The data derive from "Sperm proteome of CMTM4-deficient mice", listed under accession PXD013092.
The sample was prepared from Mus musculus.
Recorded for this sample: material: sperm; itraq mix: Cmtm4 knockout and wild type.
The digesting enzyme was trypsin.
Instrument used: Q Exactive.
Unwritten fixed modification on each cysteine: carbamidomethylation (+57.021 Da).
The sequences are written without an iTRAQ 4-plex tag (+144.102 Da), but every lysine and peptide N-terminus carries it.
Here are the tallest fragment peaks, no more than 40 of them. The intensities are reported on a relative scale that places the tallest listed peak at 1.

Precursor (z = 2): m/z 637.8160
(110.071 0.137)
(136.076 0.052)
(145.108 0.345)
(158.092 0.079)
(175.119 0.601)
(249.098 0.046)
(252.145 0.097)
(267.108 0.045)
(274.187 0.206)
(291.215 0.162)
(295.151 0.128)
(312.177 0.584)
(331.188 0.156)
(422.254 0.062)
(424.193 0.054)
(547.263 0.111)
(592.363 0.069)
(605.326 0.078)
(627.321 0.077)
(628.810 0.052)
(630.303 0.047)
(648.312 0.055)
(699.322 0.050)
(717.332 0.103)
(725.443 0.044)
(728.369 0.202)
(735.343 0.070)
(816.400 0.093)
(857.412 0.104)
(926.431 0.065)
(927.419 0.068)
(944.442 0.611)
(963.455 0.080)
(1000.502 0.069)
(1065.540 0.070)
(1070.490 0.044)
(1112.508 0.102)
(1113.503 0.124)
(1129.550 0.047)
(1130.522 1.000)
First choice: WSETSVEHR (confidence 99%)
Formula: C52[13C]3H83N16[15N]O18
Precursor mass error: +0.1 ppm
Taxon: Mus musculus
Measured neutral mass: 1273.617 Da
Order taken from the database: V6-E7
Fragment assignments: 944.442 -> y8 | 175.119 -> y1 | 312.177 -> y2 | 145.108 -> cleaved tag | 728.369 -> y6 | 331.188 -> b1 | 110.071 -> imm(H) | 295.151 -> y2-NH3 | 547.263 -> b3 | 857.412 -> y7 | 717.332 -> b5-H2O | 816.400 -> b6-H2O | 963.455 -> b7 | 158.092 -> y1-NH3 | 627.321 -> y5 | 735.343 -> b5 | 927.419 -> y8-NH3 | 926.431 -> y8-H2O | 648.312 -> b4 | 424.193 -> y3-NH3 | 628.810 -> p-H2O^2 | 630.303 -> b4-H2O | 249.098 -> internal-EH-H2O | 267.108 -> internal-EH